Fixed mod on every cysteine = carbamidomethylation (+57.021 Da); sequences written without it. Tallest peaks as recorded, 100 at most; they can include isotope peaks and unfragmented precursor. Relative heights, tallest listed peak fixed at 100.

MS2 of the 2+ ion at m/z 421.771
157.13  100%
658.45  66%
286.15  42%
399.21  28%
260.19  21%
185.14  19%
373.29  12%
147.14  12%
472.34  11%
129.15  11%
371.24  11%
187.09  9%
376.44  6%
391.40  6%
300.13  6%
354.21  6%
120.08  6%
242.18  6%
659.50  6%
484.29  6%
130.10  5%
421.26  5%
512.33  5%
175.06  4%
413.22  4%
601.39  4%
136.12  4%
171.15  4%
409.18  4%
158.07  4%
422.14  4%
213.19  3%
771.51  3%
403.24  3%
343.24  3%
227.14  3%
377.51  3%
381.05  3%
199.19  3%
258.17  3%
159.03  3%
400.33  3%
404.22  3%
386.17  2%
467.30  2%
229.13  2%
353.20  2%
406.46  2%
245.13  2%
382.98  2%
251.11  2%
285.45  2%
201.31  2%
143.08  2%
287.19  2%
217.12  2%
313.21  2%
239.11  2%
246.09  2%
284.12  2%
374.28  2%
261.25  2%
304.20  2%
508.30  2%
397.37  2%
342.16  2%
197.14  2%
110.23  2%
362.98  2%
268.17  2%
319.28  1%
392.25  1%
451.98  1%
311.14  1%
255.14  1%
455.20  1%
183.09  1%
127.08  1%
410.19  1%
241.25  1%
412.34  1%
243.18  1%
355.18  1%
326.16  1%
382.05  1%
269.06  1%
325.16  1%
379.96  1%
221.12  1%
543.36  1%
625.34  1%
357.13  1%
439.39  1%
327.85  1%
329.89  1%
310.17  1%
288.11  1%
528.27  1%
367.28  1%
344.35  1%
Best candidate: ALGEVILK
Conf.: very high, 99%
PTMs: none | Elemental formula: C39H71N9O11 | Intensity explained: 51% | Bond coverage: 7 of 7 | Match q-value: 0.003
Peak annotations: a(2) = 157.13; y(6) = 658.45; y(2) = 260.19; b(2) = 185.14; y(3) = 373.29; y(1) = 147.14; y(4) = 472.34; y(1)-H2O = 129.15; b(4) = 371.24; y(6) 13C = 659.50; y(5) = 601.39; y(7) = 771.51; a(4) = 343.24; b(4)-H2O = 353.20; y(3) 13C = 374.28

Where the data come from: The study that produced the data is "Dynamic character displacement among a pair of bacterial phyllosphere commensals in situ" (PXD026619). The study's record names Rhizobium sp. Leaf68 and Sphingomonas sp. Leaf257. Digestion protease: trypsin. Acquisition: HCD on Orbitrap Fusion. Low-resolution MS/MS; allow 0.5 m/z on fragment masses.